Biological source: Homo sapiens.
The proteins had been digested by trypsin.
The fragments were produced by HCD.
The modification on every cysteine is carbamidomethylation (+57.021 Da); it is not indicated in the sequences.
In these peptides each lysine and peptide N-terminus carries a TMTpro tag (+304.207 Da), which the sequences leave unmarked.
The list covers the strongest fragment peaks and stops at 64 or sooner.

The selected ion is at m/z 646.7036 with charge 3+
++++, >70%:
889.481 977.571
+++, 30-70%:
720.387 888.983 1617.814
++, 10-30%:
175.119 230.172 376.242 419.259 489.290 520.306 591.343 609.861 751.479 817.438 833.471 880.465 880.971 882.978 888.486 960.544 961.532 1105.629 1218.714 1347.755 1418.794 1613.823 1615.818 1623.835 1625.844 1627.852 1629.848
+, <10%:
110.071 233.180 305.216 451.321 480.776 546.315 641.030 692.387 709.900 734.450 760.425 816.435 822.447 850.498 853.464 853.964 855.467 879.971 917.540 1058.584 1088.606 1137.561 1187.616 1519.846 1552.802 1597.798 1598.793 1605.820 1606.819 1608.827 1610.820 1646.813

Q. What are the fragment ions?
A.
y1	175.12
y4	751.48
y4^2	376.24
y6	977.57
y6^2	489.29
y7	1105.63
y8	1218.71
y8^2	609.86
y9	1347.76
y10	1418.79
y10^2	709.90
y11	1519.85
y11^2	760.43
b1	419.26
b2	520.31
b3	591.34
b4	720.39
b5	833.47
b6	961.53
b7	1058.58
b8	1187.62
y4-NH3	734.45
y6-NH3	960.54
y6-NH3^2	480.78
y7-NH3	1088.61
a4	692.39
parent-NH3^3	641.03
intact tag	305.22

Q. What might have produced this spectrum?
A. NTAELQPESGKR
Conf.: firm